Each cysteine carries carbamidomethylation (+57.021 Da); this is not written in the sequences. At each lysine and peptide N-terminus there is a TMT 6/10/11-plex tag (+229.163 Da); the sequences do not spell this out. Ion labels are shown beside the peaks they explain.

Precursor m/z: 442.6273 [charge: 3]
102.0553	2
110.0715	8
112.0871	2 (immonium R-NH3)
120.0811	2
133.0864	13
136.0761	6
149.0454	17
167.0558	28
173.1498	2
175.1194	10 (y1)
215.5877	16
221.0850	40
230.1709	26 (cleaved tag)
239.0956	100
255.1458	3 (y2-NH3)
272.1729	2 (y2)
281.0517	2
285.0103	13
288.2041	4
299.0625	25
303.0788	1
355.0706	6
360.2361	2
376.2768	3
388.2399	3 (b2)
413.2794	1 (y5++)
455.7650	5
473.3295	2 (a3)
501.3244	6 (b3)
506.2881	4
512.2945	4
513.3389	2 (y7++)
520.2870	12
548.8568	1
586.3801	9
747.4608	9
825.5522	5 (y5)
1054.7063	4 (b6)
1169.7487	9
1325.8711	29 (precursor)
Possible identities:
* ASLPVKPR 90%
Modified residues: only the fixed ones
Chemical formula: C55[13C]8H110N14[15N]2O14
Theoretical neutral mass: 1324.8597 Da
Matched intensity: 22%
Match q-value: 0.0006
From protein: Ras association domain-containing protein 7 (RASSF7, Q02833)
Location: 110-117
Organism: Homo sapiens
Precursor neutral mass: 1324.860 Da
Order not fixed by the main ion series: P4-K6

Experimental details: The analysed material came from Homo sapiens. Sample details: strain: iPSC line with NKX2-1 GFP and SFTPC tdTomato reporters; material: iPSC-derived alveolar epithelial type 2 cells; genotype: doxycycline-inducible KRAS G12D in AAVS1; extract: whole proteome; tmt mix: doxycycline vs vehicle. Proteins were cut into peptides with trypsin. Run on Q Exactive HF-X. The software merged each recognised isotope cluster into one peak at charge 1.